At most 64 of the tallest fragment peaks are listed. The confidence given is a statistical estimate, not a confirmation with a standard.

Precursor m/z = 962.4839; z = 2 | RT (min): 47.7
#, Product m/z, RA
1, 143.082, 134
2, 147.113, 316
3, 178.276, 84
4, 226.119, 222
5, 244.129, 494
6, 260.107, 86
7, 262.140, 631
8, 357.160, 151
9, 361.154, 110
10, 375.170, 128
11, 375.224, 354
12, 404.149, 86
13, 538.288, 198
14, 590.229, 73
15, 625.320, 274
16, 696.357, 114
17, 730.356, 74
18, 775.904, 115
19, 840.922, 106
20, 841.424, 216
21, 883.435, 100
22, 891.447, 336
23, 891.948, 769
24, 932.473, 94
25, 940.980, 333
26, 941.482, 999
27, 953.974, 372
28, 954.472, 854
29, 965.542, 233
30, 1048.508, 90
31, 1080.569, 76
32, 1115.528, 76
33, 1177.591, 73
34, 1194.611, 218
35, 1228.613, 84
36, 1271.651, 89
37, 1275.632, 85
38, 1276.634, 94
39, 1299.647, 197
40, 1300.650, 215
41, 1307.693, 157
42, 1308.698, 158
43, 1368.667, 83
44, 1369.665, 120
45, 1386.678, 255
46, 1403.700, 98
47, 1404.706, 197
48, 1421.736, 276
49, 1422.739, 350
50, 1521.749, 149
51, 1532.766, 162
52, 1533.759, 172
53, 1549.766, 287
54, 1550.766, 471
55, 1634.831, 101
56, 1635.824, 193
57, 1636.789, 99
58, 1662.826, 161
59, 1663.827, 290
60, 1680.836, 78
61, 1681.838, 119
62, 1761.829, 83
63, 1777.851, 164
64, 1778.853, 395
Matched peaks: 143.08 -> b1; 147.11 -> y1; 226.12 -> b2-H2O; 244.13 -> b2; 260.11 -> internal MQ; 262.14 -> y2; 357.16 -> b3-H2O; 361.15 -> internal TMQ; 375.17 -> b3; 375.22 -> y3; 538.29 -> y4; 625.32 -> y5; 696.36 -> y6; 730.36 -> b6; 840.92 -> y14^2+; 891.45 -> y15^2+; 953.97 -> precursor-NH3^2+; 965.54 -> y8; 1080.57 -> y9; 1115.53 -> b9; 1177.59 -> y10-NH3; 1194.61 -> y10; 1228.61 -> b10; 1271.65 -> a11; 1299.65 -> b11; 1300.65 -> b11 M+1; 1307.69 -> y11; 1308.70 -> y11 M+1; 1368.67 -> b12-H2O; 1369.67 -> b12-NH3; 1386.68 -> b12; 1404.71 -> y12-NH3; 1421.74 -> y12; 1422.74 -> y12 M+1; 1532.77 -> y13-NH3; 1533.76 -> y13-NH3 M+1; 1634.83 -> a14; 1635.82 -> a14 M+1; 1662.83 -> b14; 1663.83 -> b14 M+1; 1680.84 -> y14; 1681.84 -> y14 M+1; 1777.85 -> b15
Match: [Carbamyl]-VTMQNLNDRLASYLDK - 80%

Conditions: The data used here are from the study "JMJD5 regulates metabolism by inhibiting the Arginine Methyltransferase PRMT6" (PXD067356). The study's record names Homo sapiens and Mus musculus. Experimental condition: genotype: JMJD5 catalytically dead mutant. Proteolytic enzyme: trypsin. Mass spectrometer: Orbitrap Fusion Lumos. Fragmentation method: HCD.